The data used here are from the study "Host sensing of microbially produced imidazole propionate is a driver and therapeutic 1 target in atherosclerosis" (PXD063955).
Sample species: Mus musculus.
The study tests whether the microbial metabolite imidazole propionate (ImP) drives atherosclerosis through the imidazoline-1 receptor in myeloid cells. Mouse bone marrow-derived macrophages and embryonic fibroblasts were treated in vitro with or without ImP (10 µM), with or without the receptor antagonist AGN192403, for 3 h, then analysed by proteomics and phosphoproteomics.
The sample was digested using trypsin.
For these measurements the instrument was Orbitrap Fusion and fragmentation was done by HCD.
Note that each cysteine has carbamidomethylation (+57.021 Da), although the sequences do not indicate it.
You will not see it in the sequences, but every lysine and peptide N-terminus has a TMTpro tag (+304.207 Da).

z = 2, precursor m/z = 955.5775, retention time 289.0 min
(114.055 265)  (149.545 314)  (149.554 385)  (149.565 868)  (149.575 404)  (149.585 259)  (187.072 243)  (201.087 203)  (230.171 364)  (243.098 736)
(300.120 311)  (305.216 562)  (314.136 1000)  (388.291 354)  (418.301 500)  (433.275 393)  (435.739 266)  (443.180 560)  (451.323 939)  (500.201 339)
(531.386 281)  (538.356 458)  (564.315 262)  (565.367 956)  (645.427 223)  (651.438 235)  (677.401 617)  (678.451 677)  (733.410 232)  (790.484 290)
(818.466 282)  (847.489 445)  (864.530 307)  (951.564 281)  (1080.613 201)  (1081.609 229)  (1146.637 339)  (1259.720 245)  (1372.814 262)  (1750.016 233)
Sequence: LLNSDLGELISK 0.99
Error: +1.2 ppm | Share of listed intensity explained: 28% | Backbone bonds with an ion: 8 of 11 | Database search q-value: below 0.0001 | Protein: Focal adhesion kinase 1 (Ptk2, P34152) | Location: 989-1000 | Neutral mass: 1909.140 Da
Peak annotations:
- 451.323: y1
- 538.356: y2
- 651.438: y3
- 418.301: b1
- 531.386: b2
- 645.427: b3
- 847.489: b5
- 1146.637: b8
- 1259.720: b9
- 1372.814: b10
- 305.216: tag ion